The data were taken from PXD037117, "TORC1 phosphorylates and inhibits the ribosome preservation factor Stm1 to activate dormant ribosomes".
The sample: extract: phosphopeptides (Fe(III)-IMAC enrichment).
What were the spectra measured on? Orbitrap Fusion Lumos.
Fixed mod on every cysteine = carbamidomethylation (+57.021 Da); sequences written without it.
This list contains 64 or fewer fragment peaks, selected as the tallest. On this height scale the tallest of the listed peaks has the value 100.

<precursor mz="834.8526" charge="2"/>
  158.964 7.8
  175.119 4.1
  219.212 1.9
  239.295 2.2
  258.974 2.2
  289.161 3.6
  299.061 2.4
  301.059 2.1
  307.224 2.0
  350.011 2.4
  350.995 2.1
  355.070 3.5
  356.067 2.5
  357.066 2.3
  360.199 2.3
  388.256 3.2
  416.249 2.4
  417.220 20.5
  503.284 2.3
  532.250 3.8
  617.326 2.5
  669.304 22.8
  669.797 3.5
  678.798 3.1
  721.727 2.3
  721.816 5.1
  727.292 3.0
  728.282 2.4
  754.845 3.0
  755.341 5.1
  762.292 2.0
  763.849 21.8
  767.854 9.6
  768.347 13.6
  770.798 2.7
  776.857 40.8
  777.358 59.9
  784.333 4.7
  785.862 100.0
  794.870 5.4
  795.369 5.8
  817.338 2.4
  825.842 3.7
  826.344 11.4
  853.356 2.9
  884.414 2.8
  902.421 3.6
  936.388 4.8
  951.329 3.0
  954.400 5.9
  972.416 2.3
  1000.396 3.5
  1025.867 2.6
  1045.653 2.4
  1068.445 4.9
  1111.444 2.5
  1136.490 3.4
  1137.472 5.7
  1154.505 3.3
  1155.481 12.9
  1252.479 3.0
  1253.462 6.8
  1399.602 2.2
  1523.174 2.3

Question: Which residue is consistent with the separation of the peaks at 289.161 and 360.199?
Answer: The gap equals 71.038 and corresponds to alanine (A), which has a residue mass of 71.037.

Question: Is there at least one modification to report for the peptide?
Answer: Yes, as follows: phosphorylation on S8.

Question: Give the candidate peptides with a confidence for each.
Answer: KSSISNTS(+79.97)DHDGANR (95%)

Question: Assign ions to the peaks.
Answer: 175.12 y1; 289.16 y2; 360.20 y3; 388.26 a4; 416.25 b4; 417.22 y4; 503.28 b5; 532.25 y5; 617.33 b6; 669.30 y6; 721.82 y14-H3PO4++; 727.29 y13++; 762.29 y14-NH3++; 770.80 y14++; 784.33 y7; 785.86 p-H3PO4++; 825.84 p-H2O++; 826.34 p-NH3++; 853.36 y8-H3PO4; 902.42 b9-H3PO4; 951.33 y8; 954.40 y9-H3PO4; 972.42 a9; 1000.40 b9; 1068.45 y10-H3PO4; 1137.47 b10; 1154.51 b11-H3PO4; 1155.48 y11-H3PO4; 1252.48 b11; 1253.46 y11

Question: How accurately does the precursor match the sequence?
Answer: Using the theoretical m/z of 834.8523, one obtains an error of +0.4 ppm.

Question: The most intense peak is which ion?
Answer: Assignment for m/z 785.862: p-H3PO4++, i.e. the whole peptide after loss of phosphoric acid.

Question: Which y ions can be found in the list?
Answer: y1, y2, y3, y4, y5, y6, y7, y8, y11, y13 and y14.